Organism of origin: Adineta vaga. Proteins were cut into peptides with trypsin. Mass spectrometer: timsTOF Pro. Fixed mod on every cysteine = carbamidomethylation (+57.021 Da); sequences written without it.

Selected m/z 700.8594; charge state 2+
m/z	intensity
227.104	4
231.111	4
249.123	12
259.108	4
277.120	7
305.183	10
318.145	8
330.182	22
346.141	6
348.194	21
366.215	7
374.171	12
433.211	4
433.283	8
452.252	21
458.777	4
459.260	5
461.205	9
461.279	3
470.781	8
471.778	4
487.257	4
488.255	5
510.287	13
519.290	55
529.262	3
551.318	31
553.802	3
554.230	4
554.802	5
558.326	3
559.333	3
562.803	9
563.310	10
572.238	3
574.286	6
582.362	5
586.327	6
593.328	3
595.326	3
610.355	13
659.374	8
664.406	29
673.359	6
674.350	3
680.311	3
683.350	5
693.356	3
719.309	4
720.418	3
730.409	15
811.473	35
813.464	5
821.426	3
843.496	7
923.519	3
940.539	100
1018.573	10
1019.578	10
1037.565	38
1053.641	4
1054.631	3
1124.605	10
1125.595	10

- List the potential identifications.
  EFSPEFIVFSAK
P(correct): 0.99
Alternatives: none

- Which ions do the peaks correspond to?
  227.10 -> internal-PE, 249.12 -> a2, 259.11 -> b2-H2O, 277.12 -> b2, 305.18 -> y3, 346.14 -> b3-H2O, 374.17 -> internal-PEF, 433.21 -> a4, 452.25 -> y4, 461.21 -> b4, 487.26 -> internal-PEFI, 510.29 -> y9-H2O++, 519.29 -> y9++, 551.32 -> y5, 553.80 -> y10-H2O++, 562.80 -> y10++, 563.31 -> y10++ iso1, 572.24 -> b5-H2O, 586.33 -> internal-PEFIV, 664.41 -> y6, 719.31 -> b6-H2O, 811.47 -> y7, 1037.57 -> y9, 1124.61 -> y10

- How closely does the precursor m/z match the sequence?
  Compared with the calculated m/z (700.8585), the error amounts to +1.3 ppm.